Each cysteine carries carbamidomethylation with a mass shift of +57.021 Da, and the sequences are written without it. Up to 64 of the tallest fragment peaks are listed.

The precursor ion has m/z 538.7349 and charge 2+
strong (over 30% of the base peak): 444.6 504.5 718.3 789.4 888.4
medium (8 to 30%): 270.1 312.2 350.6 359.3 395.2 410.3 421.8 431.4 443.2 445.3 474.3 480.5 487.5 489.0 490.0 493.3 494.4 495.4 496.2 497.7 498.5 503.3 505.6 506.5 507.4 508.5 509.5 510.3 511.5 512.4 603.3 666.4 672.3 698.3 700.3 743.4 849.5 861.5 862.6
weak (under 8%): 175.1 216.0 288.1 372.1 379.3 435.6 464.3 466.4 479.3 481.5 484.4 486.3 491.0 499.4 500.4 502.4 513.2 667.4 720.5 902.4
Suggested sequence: STVAS[+27.9949]CMHR
Probability: 90%
PTMs: formylation on S5
Elemental formula: C41H69N15O15S2
Calculated monoisotopic mass: 1075.4539 Da
Cleavages seen: 8 of 8
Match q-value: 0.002
Neutral mass: 1075.455 Da
Peak annotations:
ion	m/z
y1	175.1
b3-H2O	270.1
b3	288.1
y2	312.2
b4	359.3
y6++	395.2
y3	443.2
y7++	444.6
b5	474.3
y8-H2O++	486.3
y8++	495.4
y4	603.3
y5-H2O	700.3
y5	718.3
y6	789.4
y7	888.4
b8	902.4

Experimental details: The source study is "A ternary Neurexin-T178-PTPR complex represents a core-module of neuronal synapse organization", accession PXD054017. The study's record names Mus musculus and Rattus norvegicus. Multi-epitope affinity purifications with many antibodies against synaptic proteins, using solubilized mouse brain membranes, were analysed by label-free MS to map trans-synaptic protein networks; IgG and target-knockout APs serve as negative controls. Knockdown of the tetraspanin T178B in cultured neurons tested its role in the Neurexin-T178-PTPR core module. Sample details: material: brain membrane fraction; treatment: affinity purification with anti-NRX1-3; method: Orbitrap Elite, CID top10. Digested with trypsin. Fragmentation | CID. Expect fragment mass errors of up to 0.5 m/z.